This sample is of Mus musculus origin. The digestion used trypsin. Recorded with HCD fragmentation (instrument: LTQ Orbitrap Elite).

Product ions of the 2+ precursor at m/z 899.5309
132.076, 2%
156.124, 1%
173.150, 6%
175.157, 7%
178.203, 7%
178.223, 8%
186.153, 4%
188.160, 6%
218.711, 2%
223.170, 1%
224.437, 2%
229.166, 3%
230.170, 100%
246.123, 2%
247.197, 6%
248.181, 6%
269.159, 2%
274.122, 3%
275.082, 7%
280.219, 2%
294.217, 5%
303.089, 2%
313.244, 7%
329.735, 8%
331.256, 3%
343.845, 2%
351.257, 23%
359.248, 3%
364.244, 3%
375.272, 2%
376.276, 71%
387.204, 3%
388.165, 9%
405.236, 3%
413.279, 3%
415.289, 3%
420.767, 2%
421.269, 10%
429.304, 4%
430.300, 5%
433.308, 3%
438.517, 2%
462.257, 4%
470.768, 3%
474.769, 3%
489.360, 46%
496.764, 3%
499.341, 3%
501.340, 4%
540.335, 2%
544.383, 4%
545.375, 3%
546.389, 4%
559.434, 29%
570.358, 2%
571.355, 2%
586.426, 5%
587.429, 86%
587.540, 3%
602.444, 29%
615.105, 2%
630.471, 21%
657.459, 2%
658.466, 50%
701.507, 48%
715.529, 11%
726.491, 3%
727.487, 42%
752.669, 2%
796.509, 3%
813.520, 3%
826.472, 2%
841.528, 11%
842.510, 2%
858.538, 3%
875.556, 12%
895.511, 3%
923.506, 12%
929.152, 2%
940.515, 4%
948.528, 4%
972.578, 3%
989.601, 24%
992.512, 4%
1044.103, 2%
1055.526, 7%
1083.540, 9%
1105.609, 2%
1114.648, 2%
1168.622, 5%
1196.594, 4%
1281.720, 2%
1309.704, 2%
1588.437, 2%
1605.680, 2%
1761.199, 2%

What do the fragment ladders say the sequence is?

The 2+ precursor at m/z 899.5309 corresponds to a neutral mass of 1797.047 Da.

y ladder as read from the C-terminus, with water plus a proton (19.018) as the base:
y1 376.276: +357.258 = K(+229.16)
y2 489.360: +113.084 = L/I
y3 602.444: +113.084 = L/I
y4 715.529: +113.085 = L/I
y5 875.556: +160.027 = C(+57.02)
y6 989.601: +114.045 = N
Intact peptide (MH+) less the final y ion: 808.45 = an unresolved gap

Reading the b ions from the N-terminus, with a proton (1.007) as the start:
b1 587.429: +586.422 = K(+229.16) with the terminal +229.16
b2 658.466: +71.037 = A
b ion 923.506: +265.040 = an unresolved gap
b ion 1083.540: +160.034 = C(+57.02)
b ion 1309.704: +226.164 = a mass that would fit L/I + L/I
From the final b ion to the full peptide (MH+, water subtracted): 470.34 = perhaps K(+229.16) + L/I (order unknown)

Joining the ladders at b 658.466 and y 989.601: 150.99 = C(+47.98)

The sequence assigned to this spectrum is (+229.16)-K(+229.16)AC(+47.98)NC(+57.02)LLLK(+229.16), and its computed mass is 1797.046 Da. The mass differences alone cannot distinguish L from I.

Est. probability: 0.90
Fragment assignments: 230.170 [intact tag] | 274.122 [C(+57.02)L internal] | 275.082 [NC(+57.02) internal] | 359.248 [y1-17] | 376.276 [y1] | 387.204 [C(+57.02)LL internal] | 388.165 [NC(+57.02)L internal] | 462.257 [b4^2+] | 489.360 [y2] | 559.434 [a1] | 587.429 [b1] | 602.444 [y3] | 630.471 [a2] | 658.466 [b2] | 715.529 [y4] | 858.538 [y5-17] | 875.556 [y5] | 895.511 [a4] | 923.506 [b4] | 972.578 [y6-17] | 989.601 [y6] | 1083.540 [b5] | 1309.704 [b7]